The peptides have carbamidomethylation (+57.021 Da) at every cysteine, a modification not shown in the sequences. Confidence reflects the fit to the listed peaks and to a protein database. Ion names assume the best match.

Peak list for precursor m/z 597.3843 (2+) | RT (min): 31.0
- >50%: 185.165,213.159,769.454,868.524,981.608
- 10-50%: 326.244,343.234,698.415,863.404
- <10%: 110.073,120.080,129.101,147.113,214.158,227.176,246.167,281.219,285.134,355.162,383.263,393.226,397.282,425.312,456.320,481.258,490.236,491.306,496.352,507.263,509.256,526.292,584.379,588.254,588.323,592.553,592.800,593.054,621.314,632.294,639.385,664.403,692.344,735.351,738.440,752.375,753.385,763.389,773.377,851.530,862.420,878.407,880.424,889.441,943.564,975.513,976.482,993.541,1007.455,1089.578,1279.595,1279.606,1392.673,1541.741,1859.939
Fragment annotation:
129.101: y1-H2O
147.113: y1
185.165: a2
213.159: b2
227.176: internal II
326.244: b3
343.234: y3
397.282: internal IIVA
425.312: b4
456.320: y4
491.306: y9++
496.352: b5
584.379: y5
698.415: y6
738.440: b7
769.454: y7
851.530: b8
868.524: y8
981.608: y9
Match: VIIVANQLPVK
Confidence: 0.99
Elemental formula: C56H100N14O14
Calculated mass: 1192.7543 Da
Precursor error: -0.2 ppm
Intensity explained: 71%
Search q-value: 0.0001

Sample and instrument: The specimen is from Actinidia chinensis. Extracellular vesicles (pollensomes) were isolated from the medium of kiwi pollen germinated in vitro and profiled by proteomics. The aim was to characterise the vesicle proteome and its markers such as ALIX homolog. Experimental condition: material: extracellular vesicles from pollen; treatment: germinated pollen; medium: germination medium (10% sucrose, boric acid, calcium nitrate). Protease: trypsin. Which instrument? TripleTOF 6600.